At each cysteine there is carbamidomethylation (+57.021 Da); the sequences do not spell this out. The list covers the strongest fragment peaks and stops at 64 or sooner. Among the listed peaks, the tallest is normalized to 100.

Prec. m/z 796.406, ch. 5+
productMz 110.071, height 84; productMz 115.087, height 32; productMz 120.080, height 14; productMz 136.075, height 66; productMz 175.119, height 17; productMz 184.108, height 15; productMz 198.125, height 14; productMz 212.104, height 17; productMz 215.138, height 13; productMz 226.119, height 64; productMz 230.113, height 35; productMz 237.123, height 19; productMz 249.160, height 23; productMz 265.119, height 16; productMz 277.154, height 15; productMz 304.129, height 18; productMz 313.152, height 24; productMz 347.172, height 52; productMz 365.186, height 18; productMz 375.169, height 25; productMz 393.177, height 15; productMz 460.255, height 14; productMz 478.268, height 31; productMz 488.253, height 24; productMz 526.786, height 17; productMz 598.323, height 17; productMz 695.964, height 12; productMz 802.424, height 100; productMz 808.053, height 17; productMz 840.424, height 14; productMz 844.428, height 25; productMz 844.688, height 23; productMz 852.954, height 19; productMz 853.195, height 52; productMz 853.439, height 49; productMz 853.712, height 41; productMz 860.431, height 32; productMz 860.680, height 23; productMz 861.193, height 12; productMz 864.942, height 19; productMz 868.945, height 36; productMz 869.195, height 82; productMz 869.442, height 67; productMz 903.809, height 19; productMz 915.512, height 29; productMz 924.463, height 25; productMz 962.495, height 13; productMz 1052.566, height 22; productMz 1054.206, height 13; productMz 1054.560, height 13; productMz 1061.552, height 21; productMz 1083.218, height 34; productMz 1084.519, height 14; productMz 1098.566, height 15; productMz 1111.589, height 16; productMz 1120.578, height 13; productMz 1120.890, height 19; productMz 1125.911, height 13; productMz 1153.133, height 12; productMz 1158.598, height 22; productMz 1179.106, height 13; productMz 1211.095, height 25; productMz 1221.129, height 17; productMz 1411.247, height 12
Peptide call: AGTYLPQSYLIHEHM(+15.99)VITDRIENIDHLGFFIYR
Match confidence: strong, 90%
Close rivals: none
Molecular formula: C183H273N47O51S; Calculated monoisotopic mass: 3976.9934 Da; Matched intensity: 37%; Bond coverage: 12 of 32; Organism: Homo sapiens; Precursor neutral mass: 3976.994 Da; Order not fixed by the main ion series: A1-T3, L5-P6, Y9-I11, H12-V16, I17-D19, R20-D25, G28-Y32
Ion assignments: [(110.071, "immonium H"), (120.080, "immonium F"), (136.075, "immonium Y"), (175.119, "y1"), (212.104, "b3-H2O"), (230.113, "b3"), (313.152, "int PQS"), (375.169, "b4-H2O"), (393.177, "b4"), (488.253, "b5-H2O"), (526.786, "y8++"), (598.323, "y14+++"), (802.424, "y6"), (915.512, "y7"), (924.463, "y22+++"), (1052.566, "y8"), (1054.206, "y25+++"), (1061.552, "y17++"), (1083.218, "y26+++"), (1084.519, "b19-H2O++"), (1125.911, "y27+++")]

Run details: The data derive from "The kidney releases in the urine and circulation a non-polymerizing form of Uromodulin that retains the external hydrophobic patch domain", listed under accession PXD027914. The biological source of the sample is Homo sapiens. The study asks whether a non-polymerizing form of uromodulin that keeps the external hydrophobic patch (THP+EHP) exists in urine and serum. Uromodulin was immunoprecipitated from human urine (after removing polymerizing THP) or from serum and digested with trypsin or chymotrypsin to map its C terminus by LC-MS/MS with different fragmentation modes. Conditions of this sample: material: urine; method: Orbitrap Exploris 480, FAIMS 3 compensation voltages, 180 min gradient. The protease here was trypsin. Spectra were acquired by HCD fragmentation.